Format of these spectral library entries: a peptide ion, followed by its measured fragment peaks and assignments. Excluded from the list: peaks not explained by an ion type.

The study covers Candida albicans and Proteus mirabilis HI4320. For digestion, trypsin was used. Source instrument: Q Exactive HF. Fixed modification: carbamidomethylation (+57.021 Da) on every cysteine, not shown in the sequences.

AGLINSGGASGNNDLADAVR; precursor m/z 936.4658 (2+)
143.118	8	GL-28 internal
159.077	4	AS internal
171.113	7	GL internal
175.119	49	y1
186.087	5	GGA internal
200.139	5	IN-28 internal
202.082	19	NS internal
214.156	4	a3
228.135	14	IN internal
242.150	92	b3
259.104	4	NSG internal
274.188	10	y2
315.166	4	INS internal
316.127	6	NSGG internal
327.239	19	a4
328.199	5	y3-17
330.141	5	ASGN internal
345.225	100	y3
355.233	5	b4
443.225	9	y4-17
452.248	7	b5-17
460.253	20	y4
531.289	25	y5
539.279	6	b6-17
644.374	60	y6
759.403	10	y7
873.441	12	y8
987.475	10	y9
1044.506	28	y10
1113.528	4	b13
1114.521	6	y11-17
1131.539	41	y11
1202.582	16	y12
1259.603	21	y13
1316.616	35	y14
1385.633	4	y15-18
1386.645	5	y15-18+i
1403.654	31	y15
1500.664	11	y16-17
1517.696	34	y16
ID confidence: secure